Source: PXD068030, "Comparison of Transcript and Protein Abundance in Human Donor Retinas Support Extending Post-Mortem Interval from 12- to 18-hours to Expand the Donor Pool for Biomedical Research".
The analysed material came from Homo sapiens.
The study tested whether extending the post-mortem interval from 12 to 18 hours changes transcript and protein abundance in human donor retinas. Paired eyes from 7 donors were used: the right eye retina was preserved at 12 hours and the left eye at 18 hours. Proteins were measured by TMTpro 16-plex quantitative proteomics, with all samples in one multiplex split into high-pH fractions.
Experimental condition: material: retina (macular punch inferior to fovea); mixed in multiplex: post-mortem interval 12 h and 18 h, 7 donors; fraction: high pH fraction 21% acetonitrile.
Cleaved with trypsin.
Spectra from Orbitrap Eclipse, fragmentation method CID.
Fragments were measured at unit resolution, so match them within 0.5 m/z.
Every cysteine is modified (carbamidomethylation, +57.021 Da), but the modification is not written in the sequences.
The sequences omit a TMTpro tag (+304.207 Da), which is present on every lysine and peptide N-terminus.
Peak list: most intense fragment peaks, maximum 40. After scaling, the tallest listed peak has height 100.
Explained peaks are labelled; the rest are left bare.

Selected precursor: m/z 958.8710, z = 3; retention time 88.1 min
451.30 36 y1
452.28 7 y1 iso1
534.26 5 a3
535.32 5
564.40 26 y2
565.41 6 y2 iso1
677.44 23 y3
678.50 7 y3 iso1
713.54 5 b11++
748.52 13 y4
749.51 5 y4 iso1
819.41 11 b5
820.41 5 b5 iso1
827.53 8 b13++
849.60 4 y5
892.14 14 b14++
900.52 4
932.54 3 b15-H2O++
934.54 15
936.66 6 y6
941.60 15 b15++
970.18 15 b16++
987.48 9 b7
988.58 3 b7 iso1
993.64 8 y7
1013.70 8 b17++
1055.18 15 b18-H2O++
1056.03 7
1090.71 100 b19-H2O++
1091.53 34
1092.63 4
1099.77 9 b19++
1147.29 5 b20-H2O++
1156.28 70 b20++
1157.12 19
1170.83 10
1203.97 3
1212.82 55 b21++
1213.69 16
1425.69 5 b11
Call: GEAEQPAPELVEVEVGSTALLK - near certain
PTMs: only the fixed ones | Chemical formula: C115[13C]14H214N26[15N]4O42 | Explained intensity: 81% | Cleavages seen: 12 of 21 | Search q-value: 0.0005 | Precursor neutral mass: 2873.591 Da | Residues whose order the peaks leave open: G1-Q5, P6-A7, P8-V11, E12-V13